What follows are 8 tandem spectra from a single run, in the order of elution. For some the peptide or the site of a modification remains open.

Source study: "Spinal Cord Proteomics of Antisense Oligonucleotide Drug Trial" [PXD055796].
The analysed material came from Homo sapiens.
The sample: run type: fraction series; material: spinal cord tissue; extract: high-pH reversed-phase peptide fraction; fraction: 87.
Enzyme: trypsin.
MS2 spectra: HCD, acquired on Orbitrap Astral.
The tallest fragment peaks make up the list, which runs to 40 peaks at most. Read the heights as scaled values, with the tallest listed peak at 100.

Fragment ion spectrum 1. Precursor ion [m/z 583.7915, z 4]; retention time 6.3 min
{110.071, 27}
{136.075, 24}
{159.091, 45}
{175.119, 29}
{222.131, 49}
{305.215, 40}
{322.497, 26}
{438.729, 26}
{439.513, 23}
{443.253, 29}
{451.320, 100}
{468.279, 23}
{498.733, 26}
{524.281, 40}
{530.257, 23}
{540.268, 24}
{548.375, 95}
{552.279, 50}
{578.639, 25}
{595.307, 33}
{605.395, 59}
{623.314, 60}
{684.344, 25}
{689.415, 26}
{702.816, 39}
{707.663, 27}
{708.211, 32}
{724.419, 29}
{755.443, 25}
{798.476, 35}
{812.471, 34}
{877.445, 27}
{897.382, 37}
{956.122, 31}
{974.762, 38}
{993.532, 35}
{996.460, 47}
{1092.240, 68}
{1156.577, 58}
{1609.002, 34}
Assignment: [TMTpro]-C[Carbamidomethyl]SAC[Carbamidomethyl]NVWRVC[Carbamidomethyl]EGPK[TMTpro] with an M+1 precursor
Chance of being right: 85%
Other candidates: [TMTpro]-C[Carbamidomethyl]SAC[Carbamidomethyl]N[Deamidated]VWRVC[Carbamidomethyl]EGPK[TMTpro] (confidence 5%)
The extra dalton could be deamidation or an isotope peak.
Peak identities for the first candidate:
m/z 159.091: imm W
m/z 305.215: cleaved tag
m/z 438.729: y(5)-H2O²⁺
m/z 451.320: y(1)
m/z 524.281: a(2)
m/z 548.375: y(2)
m/z 552.279: b(2)
m/z 605.395: y(3)
m/z 623.314: b(3)
m/z 877.445: y(5)-NH3
m/z 897.382: b(5)
m/z 993.532: y(6)
m/z 996.460: b(6)

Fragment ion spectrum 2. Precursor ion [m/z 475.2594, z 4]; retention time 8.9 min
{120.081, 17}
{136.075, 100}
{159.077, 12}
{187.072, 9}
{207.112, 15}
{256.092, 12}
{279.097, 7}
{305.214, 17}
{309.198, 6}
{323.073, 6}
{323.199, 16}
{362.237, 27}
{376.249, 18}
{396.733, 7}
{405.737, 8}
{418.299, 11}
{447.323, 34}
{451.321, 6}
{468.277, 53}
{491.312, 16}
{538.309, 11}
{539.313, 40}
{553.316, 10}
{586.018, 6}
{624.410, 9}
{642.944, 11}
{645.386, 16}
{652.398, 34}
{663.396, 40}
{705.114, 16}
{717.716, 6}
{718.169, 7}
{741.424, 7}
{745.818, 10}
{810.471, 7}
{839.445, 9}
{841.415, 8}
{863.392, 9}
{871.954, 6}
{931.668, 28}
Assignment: [TMTpro]-YALYDASFET[Dehydrated]K[TMTpro]
Chance of being right: 60%
Other candidates: [TMTpro]-YALYDASFE[Dehydrated]TK[TMTpro] (confidence 30%)
These differ only in where the modification sits.
Peak identities for the first candidate:
m/z 120.081: imm F
m/z 136.075: imm Y
m/z 159.077: AS internal
m/z 187.072: DA internal
m/z 279.097: YD internal
m/z 305.214: cleaved tag
m/z 323.199: y(3)-H2O²⁺
m/z 396.733: y(4)-H2O²⁺
m/z 405.737: y(4)²⁺
m/z 451.321: y(1)
m/z 468.277: b(1)
m/z 539.313: b(2)
m/z 624.410: a(3)
m/z 645.386: y(3)-H2O
m/z 652.398: b(3)
m/z 663.396: y(3)
m/z 810.471: y(4)

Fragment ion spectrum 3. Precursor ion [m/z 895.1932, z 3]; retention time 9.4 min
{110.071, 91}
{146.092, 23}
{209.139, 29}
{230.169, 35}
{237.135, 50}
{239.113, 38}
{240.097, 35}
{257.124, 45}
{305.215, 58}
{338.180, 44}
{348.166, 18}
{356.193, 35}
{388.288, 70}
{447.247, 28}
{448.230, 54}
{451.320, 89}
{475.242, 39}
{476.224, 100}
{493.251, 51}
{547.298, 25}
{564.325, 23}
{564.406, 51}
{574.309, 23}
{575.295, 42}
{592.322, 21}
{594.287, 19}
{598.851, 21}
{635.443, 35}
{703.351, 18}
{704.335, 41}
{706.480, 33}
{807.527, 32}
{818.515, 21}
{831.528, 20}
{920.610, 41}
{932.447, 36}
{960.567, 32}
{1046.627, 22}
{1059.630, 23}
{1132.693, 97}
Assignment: QQVHVELDVAK[TMTpro]PDLTAALK[TMTpro]
Chance of being right: 99%
Peak identities:
m/z 110.071: imm H
m/z 209.139: VH-CO internal
m/z 237.135: VH internal
m/z 239.113: b(2)-H2O
m/z 240.097: b(2)-NH3
m/z 257.124: b(2)
m/z 305.215: cleaved tag
m/z 338.180: b(3)-H2O
m/z 356.193: b(3)
m/z 451.320: y(1)
m/z 475.242: b(8)²⁺
m/z 476.224: b(4)-NH3
m/z 493.251: b(4)
m/z 564.325: a(5)
m/z 564.406: y(2)
m/z 574.309: b(5)-H2O
m/z 575.295: b(5)-NH3
m/z 592.322: b(5)
m/z 635.443: y(3)
m/z 703.351: b(6)-H2O
m/z 704.335: b(6)-NH3
m/z 706.480: y(4)
m/z 807.527: y(5)
m/z 818.515: y(10)²⁺
m/z 920.610: y(6)
m/z 932.447: b(8)-NH3
m/z 1046.627: y(14)²⁺
m/z 1132.693: y(8)

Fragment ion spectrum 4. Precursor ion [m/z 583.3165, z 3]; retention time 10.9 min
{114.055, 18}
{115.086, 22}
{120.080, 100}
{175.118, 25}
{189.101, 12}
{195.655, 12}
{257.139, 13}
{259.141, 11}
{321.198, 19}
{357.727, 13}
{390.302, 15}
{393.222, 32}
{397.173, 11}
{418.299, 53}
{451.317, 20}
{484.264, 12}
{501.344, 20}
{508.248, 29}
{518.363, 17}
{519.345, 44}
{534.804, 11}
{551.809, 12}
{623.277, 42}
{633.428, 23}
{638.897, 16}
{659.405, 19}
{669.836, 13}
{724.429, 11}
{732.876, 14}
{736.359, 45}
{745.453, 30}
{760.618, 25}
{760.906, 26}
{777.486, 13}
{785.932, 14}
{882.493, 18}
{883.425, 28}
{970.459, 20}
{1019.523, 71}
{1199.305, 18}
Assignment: [TMTpro]-ITRTSFLDDAFR with an M+2 precursor
Chance of being right: 90%
Peak identities:
m/z 120.080: imm F
m/z 175.118: y(1)
m/z 390.302: a(1)
m/z 393.222: y(3)
m/z 418.299: b(1)
m/z 508.248: y(4)
m/z 519.345: b(2)
m/z 623.277: y(5)
m/z 736.359: y(6)
m/z 883.425: y(7)
m/z 970.459: y(8)

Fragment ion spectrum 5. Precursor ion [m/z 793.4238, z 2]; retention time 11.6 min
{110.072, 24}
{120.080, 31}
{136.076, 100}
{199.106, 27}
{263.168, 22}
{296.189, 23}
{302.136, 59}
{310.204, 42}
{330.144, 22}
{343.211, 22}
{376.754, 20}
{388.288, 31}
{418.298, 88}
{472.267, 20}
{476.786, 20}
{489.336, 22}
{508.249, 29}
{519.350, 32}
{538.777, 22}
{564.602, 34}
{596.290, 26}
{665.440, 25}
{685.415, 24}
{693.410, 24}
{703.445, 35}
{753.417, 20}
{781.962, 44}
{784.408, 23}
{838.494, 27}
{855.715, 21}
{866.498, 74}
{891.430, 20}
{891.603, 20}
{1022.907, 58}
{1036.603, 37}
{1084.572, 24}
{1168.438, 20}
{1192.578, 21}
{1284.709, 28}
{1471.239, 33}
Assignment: [TMTpro]-ITPSYVAFTPEG
Chance of being right: 70%
Peak identities:
m/z 120.080: imm F
m/z 136.076: imm Y
m/z 302.136: y(3)
m/z 418.298: b(1)
m/z 519.350: b(2)
m/z 685.415: b(4)-H2O
m/z 866.498: b(5)
m/z 1036.603: b(7)
m/z 1284.709: b(9)

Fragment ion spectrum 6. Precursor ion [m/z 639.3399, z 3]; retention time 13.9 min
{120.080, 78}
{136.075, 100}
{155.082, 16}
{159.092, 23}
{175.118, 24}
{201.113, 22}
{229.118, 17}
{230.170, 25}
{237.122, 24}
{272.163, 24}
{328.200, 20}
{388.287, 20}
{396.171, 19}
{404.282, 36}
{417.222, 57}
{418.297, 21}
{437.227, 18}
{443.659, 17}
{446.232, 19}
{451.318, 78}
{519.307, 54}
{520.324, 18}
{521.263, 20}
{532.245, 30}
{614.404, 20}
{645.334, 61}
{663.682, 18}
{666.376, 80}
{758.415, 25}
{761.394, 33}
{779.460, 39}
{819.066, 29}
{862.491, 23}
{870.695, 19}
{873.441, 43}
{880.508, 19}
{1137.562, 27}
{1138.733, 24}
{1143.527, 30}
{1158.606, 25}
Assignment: [TMTpro]-VDFLTYDILDQNR
Chance of being right: 99%
Peak identities:
m/z 120.080: imm F
m/z 136.075: imm Y
m/z 175.118: y(1)
m/z 229.118: DI internal
m/z 404.282: b(1)
m/z 417.222: y(3)
m/z 437.227: y(7)²⁺
m/z 519.307: b(2)
m/z 532.245: y(4)
m/z 645.334: y(5)
m/z 666.376: b(3)
m/z 758.415: y(6)
m/z 779.460: b(4)
m/z 862.491: b(5)-H2O
m/z 873.441: y(7)
m/z 880.508: b(5)
m/z 1137.562: y(9)
m/z 1158.606: b(7)

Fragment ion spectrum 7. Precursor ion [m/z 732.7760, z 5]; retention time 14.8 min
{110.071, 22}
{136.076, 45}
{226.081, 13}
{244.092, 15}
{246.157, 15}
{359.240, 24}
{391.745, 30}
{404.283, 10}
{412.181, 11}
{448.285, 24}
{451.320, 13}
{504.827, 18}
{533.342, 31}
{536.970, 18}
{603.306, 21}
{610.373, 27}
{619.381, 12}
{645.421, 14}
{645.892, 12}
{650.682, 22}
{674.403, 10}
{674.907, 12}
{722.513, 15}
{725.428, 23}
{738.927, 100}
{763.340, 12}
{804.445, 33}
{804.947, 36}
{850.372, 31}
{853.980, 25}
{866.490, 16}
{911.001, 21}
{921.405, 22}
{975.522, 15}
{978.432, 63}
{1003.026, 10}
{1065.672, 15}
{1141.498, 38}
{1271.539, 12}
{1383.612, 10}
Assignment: [TMTpro]-VLGAHILGPGAGEMVNEAALALEYGASC[Carbamidomethyl]EDIAR with an M+1 precursor
Chance of being right: 99%
Peak identities:
m/z 110.071: imm H
m/z 136.076: imm Y
m/z 226.081: NE-H2O internal
m/z 244.092: NE internal
m/z 246.157: y(2)
m/z 359.240: y(3)
m/z 391.745: b(5)²⁺
m/z 404.283: b(1)
m/z 412.181: PGAGE internal
m/z 448.285: b(6)²⁺
m/z 504.827: b(7)²⁺
m/z 533.342: b(8)²⁺
m/z 603.306: y(5)
m/z 610.373: b(10)²⁺
m/z 645.421: b(4)
m/z 645.892: b(11)²⁺
m/z 674.403: b(12)²⁺
m/z 674.907: b(12)²⁺ 13C
m/z 738.927: b(13)²⁺
m/z 763.340: y(6)
m/z 804.445: b(14)²⁺
m/z 804.947: b(14)²⁺ 13C
m/z 850.372: y(7)
m/z 853.980: b(15)²⁺
m/z 911.001: b(16)²⁺
m/z 921.405: y(8)
m/z 975.522: b(17)²⁺
m/z 978.432: y(9)
m/z 1065.672: b(8)
m/z 1141.498: y(10)
m/z 1383.612: y(12)

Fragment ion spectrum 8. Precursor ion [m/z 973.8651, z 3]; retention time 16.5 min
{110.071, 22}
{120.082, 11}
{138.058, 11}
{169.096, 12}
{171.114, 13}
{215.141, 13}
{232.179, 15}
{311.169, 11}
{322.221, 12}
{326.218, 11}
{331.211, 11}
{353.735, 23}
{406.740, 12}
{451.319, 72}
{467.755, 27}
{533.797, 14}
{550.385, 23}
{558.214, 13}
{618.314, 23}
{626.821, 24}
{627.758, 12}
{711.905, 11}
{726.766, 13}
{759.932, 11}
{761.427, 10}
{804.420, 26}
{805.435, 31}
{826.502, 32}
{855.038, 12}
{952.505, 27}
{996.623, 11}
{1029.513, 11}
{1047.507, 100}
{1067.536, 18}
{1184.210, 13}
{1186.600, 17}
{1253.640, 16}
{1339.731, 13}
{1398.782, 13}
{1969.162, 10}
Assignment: [TMTpro]-DLGGGTFDVSILTIDDGIFEVK[TMTpro]
Chance of being right: 90%
Peak identities:
m/z 120.082: imm F
m/z 331.211: y(3)-H2O²⁺
m/z 451.319: y(1)
m/z 550.385: y(2)
m/z 711.905: y(10)-H2O²⁺
m/z 805.435: b(6)
m/z 826.502: y(4)
m/z 952.505: b(7)
m/z 996.623: y(6)
m/z 1067.536: b(8)
m/z 1253.640: b(10)
m/z 1339.731: y(9)